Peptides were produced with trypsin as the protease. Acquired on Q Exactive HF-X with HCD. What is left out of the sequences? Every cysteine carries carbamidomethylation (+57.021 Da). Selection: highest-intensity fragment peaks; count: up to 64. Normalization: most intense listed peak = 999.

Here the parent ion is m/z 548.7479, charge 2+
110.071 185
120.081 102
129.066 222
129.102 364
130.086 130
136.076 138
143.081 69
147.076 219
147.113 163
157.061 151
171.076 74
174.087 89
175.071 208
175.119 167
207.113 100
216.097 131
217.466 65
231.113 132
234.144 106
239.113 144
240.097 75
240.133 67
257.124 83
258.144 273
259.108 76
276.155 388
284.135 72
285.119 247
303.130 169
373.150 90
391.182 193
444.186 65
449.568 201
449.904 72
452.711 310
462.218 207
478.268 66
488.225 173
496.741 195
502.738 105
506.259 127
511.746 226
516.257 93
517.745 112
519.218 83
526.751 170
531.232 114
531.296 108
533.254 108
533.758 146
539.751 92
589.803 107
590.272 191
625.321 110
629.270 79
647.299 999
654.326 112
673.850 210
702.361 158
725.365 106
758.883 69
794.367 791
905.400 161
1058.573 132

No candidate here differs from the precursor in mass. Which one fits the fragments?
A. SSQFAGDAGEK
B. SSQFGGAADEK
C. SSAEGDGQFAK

Answer: B (SSQFGGAADEK). In terms of matched b and y ions, the counts are 6 for A, 10 for B and 2 for C.

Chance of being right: 99%
Peak annotations:
647.30 → y7
794.37 → y8
276.16 → y2
129.10 → y1-H2O
452.71 → y9-H2O++
258.14 → y2-H2O
285.12 → b3-H2O
129.07 → internal GA
147.08 → a2
175.07 → b2
462.22 → y4
391.18 → y3
590.27 → y6
303.13 → b3
147.11 → y1
905.40 → y9-NH3
157.06 → b2-H2O
216.10 → internal SQ
130.09 → y1-NH3
533.25 → y5
120.08 → imm F
257.12 → internal GGAA
143.08 → internal AA